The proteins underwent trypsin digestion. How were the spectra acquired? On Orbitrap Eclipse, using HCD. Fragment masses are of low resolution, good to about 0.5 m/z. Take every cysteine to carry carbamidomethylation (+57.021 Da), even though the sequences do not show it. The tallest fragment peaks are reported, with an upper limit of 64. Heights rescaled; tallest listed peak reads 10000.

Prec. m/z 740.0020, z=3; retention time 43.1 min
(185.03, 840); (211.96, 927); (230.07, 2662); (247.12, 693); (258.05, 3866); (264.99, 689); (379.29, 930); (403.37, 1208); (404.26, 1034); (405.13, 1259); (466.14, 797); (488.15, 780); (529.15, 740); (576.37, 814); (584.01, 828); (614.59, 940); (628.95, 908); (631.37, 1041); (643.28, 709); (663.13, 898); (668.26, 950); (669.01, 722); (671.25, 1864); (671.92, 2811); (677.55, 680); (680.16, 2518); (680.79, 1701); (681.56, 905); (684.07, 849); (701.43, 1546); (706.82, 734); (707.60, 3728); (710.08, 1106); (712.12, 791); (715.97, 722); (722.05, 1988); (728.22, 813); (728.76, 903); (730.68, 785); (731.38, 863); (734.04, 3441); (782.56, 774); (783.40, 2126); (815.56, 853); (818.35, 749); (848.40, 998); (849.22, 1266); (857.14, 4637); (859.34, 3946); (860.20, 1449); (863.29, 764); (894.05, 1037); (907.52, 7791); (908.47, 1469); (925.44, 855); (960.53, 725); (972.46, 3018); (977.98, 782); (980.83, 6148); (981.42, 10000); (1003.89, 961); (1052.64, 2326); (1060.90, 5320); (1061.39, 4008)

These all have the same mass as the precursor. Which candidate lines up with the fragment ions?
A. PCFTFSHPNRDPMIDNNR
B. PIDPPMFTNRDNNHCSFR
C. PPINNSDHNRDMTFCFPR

PCFTFSHPNRDPMIDNNR, choice A. For the b and y ions, the match counts are 15 for A, 2 for B and 2 for C.

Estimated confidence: 99%
Annotation:
| m/z | ion |
|---|---|
| 981.42 | y16++ |
| 907.52 | y15++ |
| 1060.90 | y17++ |
| 857.14 | y14++ |
| 859.34 | y7+ |
| 258.05 | b2+ |
| 707.60 | y17+++ |
| 734.04 | precursor-H2O+++ |
| 230.07 | a2+ |
| 680.16 | b11++ |
| 783.40 | y13++ |
| 671.25 | y11++ or b11-H2O++ |
| 860.20 | y7+ 13C |
| 405.13 | b3+ |
| 403.37 | y3+ |
| 631.37 | y5+ |
| 728.76 | b12++ |